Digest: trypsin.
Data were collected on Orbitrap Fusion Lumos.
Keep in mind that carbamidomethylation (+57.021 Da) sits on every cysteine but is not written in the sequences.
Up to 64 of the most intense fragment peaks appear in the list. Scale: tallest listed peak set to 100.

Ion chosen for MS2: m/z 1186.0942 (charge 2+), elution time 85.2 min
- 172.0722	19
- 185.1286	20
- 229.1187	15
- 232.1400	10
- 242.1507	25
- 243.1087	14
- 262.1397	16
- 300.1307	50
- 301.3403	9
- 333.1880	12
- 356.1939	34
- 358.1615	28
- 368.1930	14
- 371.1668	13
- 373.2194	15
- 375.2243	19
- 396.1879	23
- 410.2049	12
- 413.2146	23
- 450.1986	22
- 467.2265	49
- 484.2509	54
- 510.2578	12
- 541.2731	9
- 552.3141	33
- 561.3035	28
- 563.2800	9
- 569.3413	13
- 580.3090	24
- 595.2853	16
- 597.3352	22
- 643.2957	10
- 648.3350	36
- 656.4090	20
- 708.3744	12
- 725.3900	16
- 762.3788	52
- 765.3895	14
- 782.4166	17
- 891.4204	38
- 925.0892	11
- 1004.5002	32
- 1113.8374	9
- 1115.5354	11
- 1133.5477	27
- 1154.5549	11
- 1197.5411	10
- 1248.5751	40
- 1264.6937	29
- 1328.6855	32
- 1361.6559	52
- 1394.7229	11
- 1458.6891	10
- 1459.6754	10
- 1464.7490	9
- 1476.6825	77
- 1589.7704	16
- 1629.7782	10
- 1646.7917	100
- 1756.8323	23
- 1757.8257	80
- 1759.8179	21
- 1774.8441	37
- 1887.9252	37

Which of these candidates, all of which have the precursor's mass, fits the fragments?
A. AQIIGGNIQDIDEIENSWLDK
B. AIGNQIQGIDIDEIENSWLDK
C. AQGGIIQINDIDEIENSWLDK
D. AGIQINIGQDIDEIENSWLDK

Choice B, AIGNQIQGIDIDEIENSWLDK. Match counts for b and y ions: 11 for A, 22 for B, 11 for C and 14 for D.

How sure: 0.99
Labelled peaks: int(GN) = 172.07; b2 = 185.13; int(ID) = 229.12; b3 = 242.15; int(NQ) = 243.11; y2 = 262.14; int(GNQ) = 300.13; b4 = 356.19; int(IDE) = 358.16; y3 = 375.22; int(IGNQ) = 413.21; b5-NH3 = 467.23; b5 = 484.25; y4 = 561.30; a6 = 569.34; b6-NH3 = 580.31; b6 = 597.34; y5 = 648.34; b7-NH3 = 708.37; b7 = 725.39; y6 = 762.38; b8-NH3 = 765.39; b8 = 782.42; y7 = 891.42; y8 = 1004.50; y9-H2O = 1115.54; y9 = 1133.55; y10 = 1248.58; y11 = 1361.66; y12 = 1476.68; y13 = 1589.77; y14-NH3 = 1629.78; y14 = 1646.79; y15-H2O = 1756.83; y15-NH3 = 1757.83; y15 = 1774.84; y16 = 1887.93